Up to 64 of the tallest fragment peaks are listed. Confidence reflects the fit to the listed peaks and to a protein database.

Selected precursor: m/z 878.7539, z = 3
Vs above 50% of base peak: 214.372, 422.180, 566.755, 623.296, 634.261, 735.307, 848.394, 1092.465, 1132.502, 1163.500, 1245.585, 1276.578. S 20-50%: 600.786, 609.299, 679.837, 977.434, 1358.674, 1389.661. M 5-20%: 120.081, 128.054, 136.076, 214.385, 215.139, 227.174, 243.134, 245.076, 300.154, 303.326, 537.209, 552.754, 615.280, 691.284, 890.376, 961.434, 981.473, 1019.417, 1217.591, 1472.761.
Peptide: IEFGRDENGNIILADEITPDSC[+57.0215]R (confidence 0.99)
Modifications: carbamidomethylation on C22
Mass error: +0.3 ppm
Intensity explained: 79%
Backbone bonds with an ion: 13 of 22
Source protein: Phosphoribosylaminoimidazole-succinocarboxamide synthase (purC, B9L8V5)
Residues the ladder does not order: I1-E2, F3-N8, G9-N10, S21-R23
Fragment matches: 120.081 = Imm-F, 215.139 = a2, 227.174 = int(II), 243.134 = b2, 245.076 = int(DE), 300.154 = int(LAD), 422.180 = y3, 537.209 = y4, 566.755 = b10++, 623.296 = b11++, 634.261 = y5, 679.837 = b12++, 735.307 = y6, 848.394 = y7, 961.434 = b8, 977.434 = y8, 1092.465 = y9, 1132.502 = b10, 1163.500 = y10, 1217.591 = a11, 1245.585 = b11, 1276.578 = y11, 1358.674 = b12, 1389.661 = y12

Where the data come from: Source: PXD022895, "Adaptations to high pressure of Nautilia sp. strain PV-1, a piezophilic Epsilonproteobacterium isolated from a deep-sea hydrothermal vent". The analysed material came from Nautilia sp. PV-1. Digestion: trypsin. Acquisition instrument: Q Exactive HF.